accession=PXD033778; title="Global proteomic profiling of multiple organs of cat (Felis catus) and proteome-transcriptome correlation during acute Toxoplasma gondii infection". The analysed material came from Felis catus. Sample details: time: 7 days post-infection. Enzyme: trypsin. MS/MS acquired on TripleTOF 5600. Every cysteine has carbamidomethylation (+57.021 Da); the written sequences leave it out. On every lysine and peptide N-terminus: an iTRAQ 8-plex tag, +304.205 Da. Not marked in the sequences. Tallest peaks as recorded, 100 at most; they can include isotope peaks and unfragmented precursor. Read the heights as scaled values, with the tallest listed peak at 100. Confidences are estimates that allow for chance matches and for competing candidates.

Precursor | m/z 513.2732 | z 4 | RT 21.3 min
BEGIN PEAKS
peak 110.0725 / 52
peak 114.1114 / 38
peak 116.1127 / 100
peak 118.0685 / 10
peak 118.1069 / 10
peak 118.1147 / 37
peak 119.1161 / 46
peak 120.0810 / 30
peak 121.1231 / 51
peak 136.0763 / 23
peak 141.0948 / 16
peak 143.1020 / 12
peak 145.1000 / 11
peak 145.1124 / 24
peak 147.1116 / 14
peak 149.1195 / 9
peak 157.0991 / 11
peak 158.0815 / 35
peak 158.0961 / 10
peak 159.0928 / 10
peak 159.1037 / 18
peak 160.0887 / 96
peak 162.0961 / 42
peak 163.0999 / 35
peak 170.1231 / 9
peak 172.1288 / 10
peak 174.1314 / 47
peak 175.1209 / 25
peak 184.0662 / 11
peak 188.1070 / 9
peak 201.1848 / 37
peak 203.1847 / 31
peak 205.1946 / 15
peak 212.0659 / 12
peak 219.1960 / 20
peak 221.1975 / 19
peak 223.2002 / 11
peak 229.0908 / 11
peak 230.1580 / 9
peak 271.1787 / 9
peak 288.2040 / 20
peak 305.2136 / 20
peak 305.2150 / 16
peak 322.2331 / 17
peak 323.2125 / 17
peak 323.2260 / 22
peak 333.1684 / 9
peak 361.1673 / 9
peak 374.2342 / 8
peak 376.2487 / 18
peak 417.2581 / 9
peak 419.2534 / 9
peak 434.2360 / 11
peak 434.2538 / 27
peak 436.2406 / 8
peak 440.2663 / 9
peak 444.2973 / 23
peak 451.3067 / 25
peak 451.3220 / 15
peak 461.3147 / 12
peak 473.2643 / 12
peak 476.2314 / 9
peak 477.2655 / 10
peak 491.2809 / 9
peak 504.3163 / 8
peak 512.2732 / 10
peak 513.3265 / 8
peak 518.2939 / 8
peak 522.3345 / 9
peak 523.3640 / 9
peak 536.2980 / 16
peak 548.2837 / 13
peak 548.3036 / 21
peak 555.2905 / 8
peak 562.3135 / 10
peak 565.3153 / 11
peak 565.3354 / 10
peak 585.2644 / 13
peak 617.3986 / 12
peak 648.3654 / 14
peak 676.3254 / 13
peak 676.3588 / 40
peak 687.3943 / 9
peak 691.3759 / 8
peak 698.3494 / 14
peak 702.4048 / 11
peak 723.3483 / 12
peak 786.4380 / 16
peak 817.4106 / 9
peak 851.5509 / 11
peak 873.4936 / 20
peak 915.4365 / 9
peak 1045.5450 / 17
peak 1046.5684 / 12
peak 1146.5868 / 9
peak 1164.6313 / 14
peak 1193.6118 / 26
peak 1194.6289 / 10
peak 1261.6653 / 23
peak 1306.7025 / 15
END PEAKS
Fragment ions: y1 +R at 175.12; y2 +L at 288.20; y4 +GV at 444.30; y6 +QD at 687.39; y7 +V at 786.44; y8 +S at 873.49; y11 +PGH at 1164.63; y12 +P at 1261.67; b1 +E at 434.25; b2 +G at 491.28; b3 +G at 548.30; b4 +Q at 676.36; y1-NH3 at 158.10; y2-NH3 at 271.18; y11-H2O at 1146.59; b2-H2O at 473.26; a4 at 648.37; internal PPGHS at 476.23; imm(H) at 110.07; whole tag at 305.22; reporter at 114.11; reporter at 116.11; reporter at 118.11; reporter at 118.11; reporter at 119.12
Putative peptide: EGGQLPPGHSVQDGVLR [highly likely, 90%]
Mods: only the fixed ones
Molecular formula: C81[13C]7H144N27[15N]O28
Mass error: -13.3 ppm
Explained intensity: 33%
Protein's organism: Felis catus
Neutral mass: 2049.064 Da